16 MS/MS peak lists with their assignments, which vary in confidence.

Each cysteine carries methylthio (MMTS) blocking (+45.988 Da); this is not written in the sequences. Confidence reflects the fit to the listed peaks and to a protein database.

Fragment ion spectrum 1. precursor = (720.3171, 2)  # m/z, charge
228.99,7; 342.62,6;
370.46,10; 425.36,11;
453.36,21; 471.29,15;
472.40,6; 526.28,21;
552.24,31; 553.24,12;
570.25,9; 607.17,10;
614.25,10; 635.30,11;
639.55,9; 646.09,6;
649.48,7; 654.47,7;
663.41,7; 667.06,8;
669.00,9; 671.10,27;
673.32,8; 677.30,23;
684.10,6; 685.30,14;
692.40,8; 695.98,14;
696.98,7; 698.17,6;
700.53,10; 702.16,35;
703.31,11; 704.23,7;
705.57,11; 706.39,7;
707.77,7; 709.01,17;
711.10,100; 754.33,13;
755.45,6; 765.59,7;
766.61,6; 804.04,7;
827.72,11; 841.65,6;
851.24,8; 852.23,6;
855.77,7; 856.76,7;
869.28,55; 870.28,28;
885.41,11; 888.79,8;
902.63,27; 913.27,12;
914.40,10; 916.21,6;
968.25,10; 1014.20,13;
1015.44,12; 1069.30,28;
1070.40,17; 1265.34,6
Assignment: no peptide assigned

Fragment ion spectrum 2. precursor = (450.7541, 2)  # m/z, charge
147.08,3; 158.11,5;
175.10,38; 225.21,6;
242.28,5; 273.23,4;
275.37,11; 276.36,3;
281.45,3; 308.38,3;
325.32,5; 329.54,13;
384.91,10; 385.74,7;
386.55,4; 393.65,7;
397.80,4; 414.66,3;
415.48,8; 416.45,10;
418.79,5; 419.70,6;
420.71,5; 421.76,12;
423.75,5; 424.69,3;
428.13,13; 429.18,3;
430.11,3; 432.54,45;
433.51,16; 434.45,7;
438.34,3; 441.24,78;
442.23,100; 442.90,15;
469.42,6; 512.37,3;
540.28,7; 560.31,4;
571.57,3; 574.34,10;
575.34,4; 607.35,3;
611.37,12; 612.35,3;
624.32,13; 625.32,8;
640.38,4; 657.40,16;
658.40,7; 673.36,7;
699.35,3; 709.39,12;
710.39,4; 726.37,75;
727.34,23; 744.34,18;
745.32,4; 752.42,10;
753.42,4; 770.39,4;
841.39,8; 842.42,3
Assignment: RALQAADR - firm, 98%
Formula: C36H65N15O12 | Protein match: Delta-1-pyrroline-5-carboxylate synthase (BEMITA_LOCUS339, A0A9N9ZZY5) | Protein's organism: Bemisia tabaci | Order taken from the database: Q4-A5
Peak identities:
- y1-17, 158.11
- y1, 175.10
- b5, 540.28
- y5, 560.31
- b6, 611.37
- b6 13C, 612.35
- y6, 673.36
- b7-17, 709.39
- b7-17 13C, 710.39
- b7, 726.37
- y7, 744.34
- y7 13C, 745.32

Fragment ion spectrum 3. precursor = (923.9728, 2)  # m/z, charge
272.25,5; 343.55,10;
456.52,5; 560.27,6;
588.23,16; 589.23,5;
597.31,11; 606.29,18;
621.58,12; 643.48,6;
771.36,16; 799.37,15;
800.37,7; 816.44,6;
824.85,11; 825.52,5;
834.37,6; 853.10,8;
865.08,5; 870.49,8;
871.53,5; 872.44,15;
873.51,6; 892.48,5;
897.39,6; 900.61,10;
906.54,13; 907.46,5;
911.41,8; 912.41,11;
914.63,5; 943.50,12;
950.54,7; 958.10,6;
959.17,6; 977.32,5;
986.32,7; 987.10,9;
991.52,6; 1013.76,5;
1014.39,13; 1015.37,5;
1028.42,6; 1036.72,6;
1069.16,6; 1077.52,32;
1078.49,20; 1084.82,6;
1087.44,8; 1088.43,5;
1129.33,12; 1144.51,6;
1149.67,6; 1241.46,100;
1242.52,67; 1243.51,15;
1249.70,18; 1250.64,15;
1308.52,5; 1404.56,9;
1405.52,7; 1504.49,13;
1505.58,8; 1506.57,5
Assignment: unknown

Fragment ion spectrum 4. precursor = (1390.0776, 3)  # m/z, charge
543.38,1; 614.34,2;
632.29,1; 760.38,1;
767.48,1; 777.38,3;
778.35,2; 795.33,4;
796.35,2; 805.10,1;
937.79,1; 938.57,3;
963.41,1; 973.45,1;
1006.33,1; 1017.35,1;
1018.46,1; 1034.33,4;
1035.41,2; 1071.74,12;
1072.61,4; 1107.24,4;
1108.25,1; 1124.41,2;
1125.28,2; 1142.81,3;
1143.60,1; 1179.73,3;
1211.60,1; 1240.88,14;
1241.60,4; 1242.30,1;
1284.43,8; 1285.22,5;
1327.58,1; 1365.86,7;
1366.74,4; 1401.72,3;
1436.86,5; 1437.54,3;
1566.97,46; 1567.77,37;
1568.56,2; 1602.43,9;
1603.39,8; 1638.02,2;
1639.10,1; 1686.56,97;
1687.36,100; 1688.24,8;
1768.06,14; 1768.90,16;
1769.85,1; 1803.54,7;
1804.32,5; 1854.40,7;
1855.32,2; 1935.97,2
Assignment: none found

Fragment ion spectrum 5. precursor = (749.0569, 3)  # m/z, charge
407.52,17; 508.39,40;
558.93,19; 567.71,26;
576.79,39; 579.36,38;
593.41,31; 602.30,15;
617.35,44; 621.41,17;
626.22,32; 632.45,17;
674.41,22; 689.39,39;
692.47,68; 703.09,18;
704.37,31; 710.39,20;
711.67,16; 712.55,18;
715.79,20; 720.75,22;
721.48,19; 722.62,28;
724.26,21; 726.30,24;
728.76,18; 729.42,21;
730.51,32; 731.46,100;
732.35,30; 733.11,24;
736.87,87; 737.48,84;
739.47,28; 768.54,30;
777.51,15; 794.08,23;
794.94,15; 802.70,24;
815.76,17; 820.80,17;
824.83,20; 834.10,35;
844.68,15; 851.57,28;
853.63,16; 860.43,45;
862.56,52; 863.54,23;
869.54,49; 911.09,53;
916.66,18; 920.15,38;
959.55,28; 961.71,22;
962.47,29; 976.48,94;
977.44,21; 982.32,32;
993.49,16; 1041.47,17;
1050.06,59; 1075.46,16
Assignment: MGGAHGAIDATTSVNGLIATFLK - firm, 98%
Formula: C98H161N27O31S | Protein match: C-factor (BEMITA_LOCUS8001, A0A9P0AAM3) | Protein's organism: Bemisia tabaci | Order taken from the database: M1-T11, T12-V14
Peak identities:
- y4, 508.39
- y5, 579.36
- y12^2, 632.45
- y6, 692.47
- b16^2, 720.75
- b17-18^2, 768.54
- b17^2, 777.51
- b18^2, 834.10
- y8, 862.56
- y8 13C, 863.54
- b19^2, 869.54
- b20^2, 920.15
- y9-17, 959.55
- y9, 976.48
- y9 13C, 977.44
- b21^2, 993.49
- b22^2, 1050.06

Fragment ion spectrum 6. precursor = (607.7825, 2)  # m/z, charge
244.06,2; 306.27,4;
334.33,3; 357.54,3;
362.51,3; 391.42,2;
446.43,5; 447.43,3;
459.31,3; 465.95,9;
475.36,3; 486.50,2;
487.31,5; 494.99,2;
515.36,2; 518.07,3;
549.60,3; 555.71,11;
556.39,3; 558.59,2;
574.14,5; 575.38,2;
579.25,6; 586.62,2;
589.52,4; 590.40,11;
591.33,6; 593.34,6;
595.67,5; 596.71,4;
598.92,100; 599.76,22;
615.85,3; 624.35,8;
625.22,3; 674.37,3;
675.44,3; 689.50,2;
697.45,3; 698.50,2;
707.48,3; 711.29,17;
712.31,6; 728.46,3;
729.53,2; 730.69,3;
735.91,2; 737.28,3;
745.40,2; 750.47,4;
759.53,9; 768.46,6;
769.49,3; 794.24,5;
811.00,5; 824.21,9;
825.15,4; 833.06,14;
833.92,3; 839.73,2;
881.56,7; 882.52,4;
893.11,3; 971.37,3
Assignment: QDFLSCLTNK - fair, 80%; or anything else - speculative, 20%
Peak identities:
- y4, 475.36
- b4-17, 487.31
- prec-18^2, 598.92
- y5, 624.35
- y5 13C, 625.22
- y6, 711.29
- y7, 824.21
- y7 13C, 825.15

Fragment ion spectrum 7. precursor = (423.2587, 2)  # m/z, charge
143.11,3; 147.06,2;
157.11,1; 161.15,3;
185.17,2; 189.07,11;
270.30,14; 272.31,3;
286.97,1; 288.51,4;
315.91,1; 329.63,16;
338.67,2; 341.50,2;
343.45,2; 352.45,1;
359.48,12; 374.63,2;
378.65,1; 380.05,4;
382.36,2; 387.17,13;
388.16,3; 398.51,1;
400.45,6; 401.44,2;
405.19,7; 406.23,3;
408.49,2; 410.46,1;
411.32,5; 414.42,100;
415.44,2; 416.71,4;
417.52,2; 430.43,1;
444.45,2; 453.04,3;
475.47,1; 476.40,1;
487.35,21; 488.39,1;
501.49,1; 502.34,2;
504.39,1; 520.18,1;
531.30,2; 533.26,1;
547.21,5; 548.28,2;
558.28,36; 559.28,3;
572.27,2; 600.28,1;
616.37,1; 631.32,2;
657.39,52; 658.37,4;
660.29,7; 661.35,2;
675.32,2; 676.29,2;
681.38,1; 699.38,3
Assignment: STVAGAIVK - tentative, 55%; or STVAQIVK - tentative, 40%
The evidence is split between these peptides.
Peak identities (top candidate):
- y1, 147.06
- a2, 161.15
- b2, 189.07
- b3-18, 270.30
- y7^2, 329.63
- y3 or b4, 359.48
- prec-18^2, 414.42
- y5 or b6, 487.35
- y6, 558.28
- y6 13C, 559.28
- y7, 657.39
- y7 13C, 658.37
- b8, 699.38

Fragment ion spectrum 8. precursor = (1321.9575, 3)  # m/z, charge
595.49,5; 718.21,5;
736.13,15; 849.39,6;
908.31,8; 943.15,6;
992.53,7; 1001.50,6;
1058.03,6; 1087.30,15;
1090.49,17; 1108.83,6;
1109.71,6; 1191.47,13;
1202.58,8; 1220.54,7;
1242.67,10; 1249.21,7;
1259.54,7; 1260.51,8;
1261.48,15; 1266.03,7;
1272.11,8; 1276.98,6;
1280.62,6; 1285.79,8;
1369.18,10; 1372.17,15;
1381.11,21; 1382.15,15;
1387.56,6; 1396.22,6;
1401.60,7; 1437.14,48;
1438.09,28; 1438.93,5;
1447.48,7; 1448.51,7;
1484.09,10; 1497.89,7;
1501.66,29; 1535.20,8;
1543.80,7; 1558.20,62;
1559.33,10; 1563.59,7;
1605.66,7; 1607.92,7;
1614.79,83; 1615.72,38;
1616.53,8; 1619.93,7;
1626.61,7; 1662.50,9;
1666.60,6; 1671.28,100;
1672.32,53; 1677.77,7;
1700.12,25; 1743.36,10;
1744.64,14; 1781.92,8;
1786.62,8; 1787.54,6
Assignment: unknown

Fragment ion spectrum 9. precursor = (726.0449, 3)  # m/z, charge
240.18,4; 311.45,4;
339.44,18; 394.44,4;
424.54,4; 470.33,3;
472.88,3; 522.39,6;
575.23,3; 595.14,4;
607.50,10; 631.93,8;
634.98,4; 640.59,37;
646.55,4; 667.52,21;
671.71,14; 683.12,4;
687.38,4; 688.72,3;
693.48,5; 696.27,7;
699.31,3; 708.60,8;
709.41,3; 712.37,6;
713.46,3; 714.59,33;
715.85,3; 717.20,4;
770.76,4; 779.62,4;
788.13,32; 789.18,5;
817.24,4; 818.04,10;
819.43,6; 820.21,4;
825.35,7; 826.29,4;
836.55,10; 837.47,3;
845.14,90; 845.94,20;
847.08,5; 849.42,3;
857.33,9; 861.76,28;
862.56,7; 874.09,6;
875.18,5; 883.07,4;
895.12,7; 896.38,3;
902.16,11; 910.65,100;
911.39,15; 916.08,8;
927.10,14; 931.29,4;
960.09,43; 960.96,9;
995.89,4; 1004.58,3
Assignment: no peptide assigned

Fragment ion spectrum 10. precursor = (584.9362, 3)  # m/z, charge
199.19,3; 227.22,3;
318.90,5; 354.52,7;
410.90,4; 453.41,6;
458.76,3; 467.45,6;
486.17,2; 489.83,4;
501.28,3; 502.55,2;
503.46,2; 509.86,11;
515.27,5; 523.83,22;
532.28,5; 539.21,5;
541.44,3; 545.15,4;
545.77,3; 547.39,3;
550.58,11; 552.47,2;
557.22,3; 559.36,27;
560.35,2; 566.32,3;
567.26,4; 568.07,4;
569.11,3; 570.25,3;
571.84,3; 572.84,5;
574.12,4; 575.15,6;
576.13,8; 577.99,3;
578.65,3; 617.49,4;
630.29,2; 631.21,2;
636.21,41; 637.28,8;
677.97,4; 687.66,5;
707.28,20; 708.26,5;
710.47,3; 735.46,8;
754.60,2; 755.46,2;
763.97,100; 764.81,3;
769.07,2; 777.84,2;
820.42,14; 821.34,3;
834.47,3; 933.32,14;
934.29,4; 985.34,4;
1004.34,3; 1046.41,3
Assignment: unassigned

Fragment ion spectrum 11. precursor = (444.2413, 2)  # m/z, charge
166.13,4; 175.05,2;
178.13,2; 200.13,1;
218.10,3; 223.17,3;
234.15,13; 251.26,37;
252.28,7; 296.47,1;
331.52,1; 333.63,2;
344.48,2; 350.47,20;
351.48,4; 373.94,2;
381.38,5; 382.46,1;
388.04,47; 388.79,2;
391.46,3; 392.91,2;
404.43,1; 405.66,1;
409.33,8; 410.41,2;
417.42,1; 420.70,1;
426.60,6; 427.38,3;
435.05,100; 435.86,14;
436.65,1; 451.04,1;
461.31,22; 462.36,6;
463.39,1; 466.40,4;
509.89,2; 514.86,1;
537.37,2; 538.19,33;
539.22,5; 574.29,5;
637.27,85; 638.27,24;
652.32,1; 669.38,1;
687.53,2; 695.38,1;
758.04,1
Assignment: IHVFSER - good, 85%; or anything else - speculative, 15%
Formula: C40H62N12O11 | Protein match: Glyceraldehyde-3-phosphate dehydrogenase (BEMITA_LOCUS8177, M9V879) | Protein's organism: Bemisia tabaci | Order taken from the database: S5-R7
Peak identities:
- a2, 223.17
- b2-17, 234.15
- b2, 251.26
- b3, 350.47
- b3 13C, 351.48
- y6^2, 388.04
- y3, 391.46
- prec-18^2, 435.05
- y4, 538.19
- y4 13C, 539.22
- y5, 637.27
- y5 13C, 638.27

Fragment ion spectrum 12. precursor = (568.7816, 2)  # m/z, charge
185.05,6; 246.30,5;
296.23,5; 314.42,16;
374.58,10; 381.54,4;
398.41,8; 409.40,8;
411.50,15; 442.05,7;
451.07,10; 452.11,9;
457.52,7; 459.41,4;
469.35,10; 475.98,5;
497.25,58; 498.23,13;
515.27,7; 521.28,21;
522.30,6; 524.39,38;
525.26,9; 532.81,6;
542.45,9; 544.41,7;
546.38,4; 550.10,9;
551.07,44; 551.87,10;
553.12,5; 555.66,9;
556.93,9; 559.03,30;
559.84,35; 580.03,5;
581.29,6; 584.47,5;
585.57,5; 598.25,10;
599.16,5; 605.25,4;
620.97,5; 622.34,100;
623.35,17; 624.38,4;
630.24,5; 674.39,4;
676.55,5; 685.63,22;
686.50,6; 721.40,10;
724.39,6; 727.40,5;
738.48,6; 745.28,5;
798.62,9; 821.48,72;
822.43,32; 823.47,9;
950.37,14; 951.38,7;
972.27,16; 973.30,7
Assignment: EGDNVTFQVK - good, 95%
Formula: C49H77N13O18 | Protein match: Uncharacterized protein (BEMITA_LOCUS10846, A0A9P0AKB1) | Protein's organism: Bemisia tabaci | Order taken from the database: E1-G2, D3-N4, F7-Q8, V9-K10
Peak identities:
- y2, 246.30
- b5-18, 497.25
- b5-18 13C, 498.23
- b5, 515.27
- y4, 521.28
- y4 13C, 522.30
- prec-18^2, 559.84
- b6-18, 598.25
- y5-17, 605.25
- y5, 622.34
- y5 13C, 623.35
- y6, 721.40
- b7-18, 745.28
- y8, 950.37
- y8 13C, 951.38

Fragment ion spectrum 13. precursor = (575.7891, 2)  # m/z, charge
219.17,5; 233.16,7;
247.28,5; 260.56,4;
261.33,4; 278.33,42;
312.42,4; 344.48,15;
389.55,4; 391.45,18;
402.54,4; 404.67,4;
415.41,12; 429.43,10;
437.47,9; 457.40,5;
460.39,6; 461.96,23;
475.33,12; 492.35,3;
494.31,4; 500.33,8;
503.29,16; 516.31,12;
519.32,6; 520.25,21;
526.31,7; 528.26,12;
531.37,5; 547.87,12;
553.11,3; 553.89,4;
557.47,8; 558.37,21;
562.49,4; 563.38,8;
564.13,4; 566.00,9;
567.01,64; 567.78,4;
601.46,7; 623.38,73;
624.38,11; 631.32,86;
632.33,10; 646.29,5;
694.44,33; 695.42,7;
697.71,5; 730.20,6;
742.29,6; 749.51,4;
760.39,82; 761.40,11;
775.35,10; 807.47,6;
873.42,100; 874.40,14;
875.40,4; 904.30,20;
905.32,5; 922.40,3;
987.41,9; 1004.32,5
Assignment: unidentified

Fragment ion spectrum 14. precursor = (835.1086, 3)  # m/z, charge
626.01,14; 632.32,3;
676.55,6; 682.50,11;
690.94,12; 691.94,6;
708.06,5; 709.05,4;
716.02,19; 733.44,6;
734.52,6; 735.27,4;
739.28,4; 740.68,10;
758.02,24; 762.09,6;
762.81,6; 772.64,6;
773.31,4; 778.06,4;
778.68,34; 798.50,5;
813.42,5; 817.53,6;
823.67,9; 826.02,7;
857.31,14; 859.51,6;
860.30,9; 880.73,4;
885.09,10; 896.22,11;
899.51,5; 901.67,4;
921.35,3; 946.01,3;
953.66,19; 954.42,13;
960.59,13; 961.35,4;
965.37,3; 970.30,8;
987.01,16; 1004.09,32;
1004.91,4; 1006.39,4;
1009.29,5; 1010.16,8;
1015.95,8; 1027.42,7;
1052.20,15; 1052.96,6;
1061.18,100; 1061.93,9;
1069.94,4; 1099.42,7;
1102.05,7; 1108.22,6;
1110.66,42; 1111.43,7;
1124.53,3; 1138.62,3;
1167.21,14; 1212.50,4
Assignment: AVLVNSENEALLPSELRNPFYK - good, 90%
Formula: C113H179N29O35 | Protein match: Uncharacterized protein (BEMITA_LOCUS4804, A0A9P0F1D1) | Protein's organism: Bemisia tabaci | Order taken from the database: A1-V2, N8-A10, P13-K22
Peak identities:
- y10^2, 626.01
- y11^2, 682.50
- y20^3, 778.68
- y15^2, 896.22
- y16^2, 960.59
- y17^2, 1004.09
- b10, 1027.42
- y18-18^2, 1052.20
- y18^2, 1061.18
- y19^2, 1110.66
- y20^2, 1167.21

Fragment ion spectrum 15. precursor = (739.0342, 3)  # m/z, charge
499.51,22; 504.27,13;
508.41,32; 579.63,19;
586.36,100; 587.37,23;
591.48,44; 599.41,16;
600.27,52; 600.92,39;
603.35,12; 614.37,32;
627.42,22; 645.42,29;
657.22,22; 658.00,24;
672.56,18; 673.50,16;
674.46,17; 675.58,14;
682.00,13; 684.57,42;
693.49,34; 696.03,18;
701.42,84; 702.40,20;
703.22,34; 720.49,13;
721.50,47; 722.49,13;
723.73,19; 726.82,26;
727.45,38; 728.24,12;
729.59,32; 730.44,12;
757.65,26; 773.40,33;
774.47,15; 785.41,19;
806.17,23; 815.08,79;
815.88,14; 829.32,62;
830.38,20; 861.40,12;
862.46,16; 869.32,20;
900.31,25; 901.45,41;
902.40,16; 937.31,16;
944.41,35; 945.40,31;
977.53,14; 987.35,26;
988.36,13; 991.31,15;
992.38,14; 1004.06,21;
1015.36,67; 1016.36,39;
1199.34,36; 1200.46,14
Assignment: no confident match

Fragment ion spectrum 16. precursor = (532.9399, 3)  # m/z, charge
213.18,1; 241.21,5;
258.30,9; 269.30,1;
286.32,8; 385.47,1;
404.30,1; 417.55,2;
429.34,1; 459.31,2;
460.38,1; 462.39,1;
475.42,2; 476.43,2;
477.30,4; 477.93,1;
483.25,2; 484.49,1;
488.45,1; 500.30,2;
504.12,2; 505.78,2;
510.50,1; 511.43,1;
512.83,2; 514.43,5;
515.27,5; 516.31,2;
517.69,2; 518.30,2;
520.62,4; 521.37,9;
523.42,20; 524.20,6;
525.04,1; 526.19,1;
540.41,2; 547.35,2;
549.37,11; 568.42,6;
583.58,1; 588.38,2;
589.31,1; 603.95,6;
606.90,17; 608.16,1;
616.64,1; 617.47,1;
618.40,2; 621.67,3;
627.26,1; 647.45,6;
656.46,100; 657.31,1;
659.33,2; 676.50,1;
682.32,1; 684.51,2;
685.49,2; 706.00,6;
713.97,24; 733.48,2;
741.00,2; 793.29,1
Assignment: WVVDGSPTHSSTPVK - firm, 98%
Formula: C71H109N19O23 | Protein match: Class II aldolase/adducin N-terminal domain-containing protein (BEMITA_LOCUS12856, A0A9P0F8T5) | Protein's organism: Bemisia tabaci | Order taken from the database: G5-S6, P7-H9, S10-K15
Peak identities:
- a2, 258.30
- b2 or y8^3, 286.32
- y9^2, 477.30
- b4, 500.30
- y11^2, 549.37
- b11-18^2, 568.42
- y12^2, 606.90
- y6, 618.40
- y13-18^2, 647.45
- y13^2, 656.46
- y14^2, 706.00

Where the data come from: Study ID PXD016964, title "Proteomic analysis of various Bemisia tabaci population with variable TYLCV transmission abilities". Sample: Bemisia tabaci. The sample: material: whole adult insects; medium: cotton seedlings. Proteolysis: trypsin. Instrument = LTQ Orbitrap Velos. Low-resolution MS/MS; allow 0.5 m/z on fragment masses.